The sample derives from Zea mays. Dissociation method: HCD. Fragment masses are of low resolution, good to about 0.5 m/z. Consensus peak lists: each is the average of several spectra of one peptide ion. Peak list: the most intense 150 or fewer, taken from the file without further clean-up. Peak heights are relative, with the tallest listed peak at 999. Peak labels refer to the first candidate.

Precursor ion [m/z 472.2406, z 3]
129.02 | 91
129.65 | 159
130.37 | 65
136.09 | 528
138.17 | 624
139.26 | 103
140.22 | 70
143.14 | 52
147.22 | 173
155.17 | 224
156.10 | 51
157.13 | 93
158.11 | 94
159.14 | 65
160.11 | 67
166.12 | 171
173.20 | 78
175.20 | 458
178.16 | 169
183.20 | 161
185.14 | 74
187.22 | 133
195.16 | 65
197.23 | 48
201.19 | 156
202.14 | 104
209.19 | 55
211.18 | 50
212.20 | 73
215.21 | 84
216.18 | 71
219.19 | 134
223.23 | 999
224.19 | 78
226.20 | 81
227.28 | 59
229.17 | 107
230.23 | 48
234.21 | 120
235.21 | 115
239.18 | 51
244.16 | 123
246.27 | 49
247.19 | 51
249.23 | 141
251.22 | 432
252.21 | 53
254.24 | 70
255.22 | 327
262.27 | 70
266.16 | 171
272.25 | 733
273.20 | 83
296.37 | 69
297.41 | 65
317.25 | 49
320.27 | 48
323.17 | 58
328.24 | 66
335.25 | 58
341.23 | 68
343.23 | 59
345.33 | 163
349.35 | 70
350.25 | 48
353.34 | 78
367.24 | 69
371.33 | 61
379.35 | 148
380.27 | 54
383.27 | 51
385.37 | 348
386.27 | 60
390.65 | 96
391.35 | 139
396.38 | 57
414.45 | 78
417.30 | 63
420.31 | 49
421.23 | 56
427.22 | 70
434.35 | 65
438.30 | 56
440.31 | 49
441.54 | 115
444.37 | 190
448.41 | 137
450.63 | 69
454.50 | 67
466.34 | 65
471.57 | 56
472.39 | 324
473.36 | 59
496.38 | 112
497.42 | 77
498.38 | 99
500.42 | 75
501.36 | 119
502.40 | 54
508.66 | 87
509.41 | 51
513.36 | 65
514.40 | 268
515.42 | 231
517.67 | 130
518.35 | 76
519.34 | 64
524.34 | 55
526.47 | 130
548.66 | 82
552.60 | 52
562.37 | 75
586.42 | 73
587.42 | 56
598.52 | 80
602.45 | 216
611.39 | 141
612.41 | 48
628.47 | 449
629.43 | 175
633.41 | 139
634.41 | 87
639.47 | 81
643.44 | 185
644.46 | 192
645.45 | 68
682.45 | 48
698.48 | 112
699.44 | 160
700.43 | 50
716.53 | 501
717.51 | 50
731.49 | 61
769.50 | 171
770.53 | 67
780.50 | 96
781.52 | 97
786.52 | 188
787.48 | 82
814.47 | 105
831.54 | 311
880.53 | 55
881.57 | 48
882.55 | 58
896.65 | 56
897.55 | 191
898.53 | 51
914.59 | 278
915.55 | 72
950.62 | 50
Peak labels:
175.20 → y1 +R
272.25 → y2 +P
385.37 → y3 +I
514.40 → y4 +E
628.47 → y5 +N
699.44 → y6 +A
786.52 → y7 +S
914.59 → y8 +Q
526.47 → y9²⁺ +H
251.22 → b2 +SY
501.36 → b4 +IH
716.53 → b6 +QS
255.22 → y2-NH3
496.38 → y4-H2O
897.55 → y8-NH3
698.48 → b6-H2O
223.23 → a2
611.39 → b5-H2O or y5-NH3
769.50 → b7-H2O or y7-NH3
136.09 → Y immonium
386.27 → y3 isotope
502.40 → b4 isotope
700.43 → y6 isotope
717.51 → b6 isotope
898.53 → y8-NH3 isotope
915.55 → y8 isotope
Hits:
#1 SYIHQSANEIPR | confident
Modifications: none
Chemical formula: C61H95N19O20
Theoretical neutral mass: 1413.7001 Da
Explained intensity: 37%
Residues the ladder does not order: S1-Y2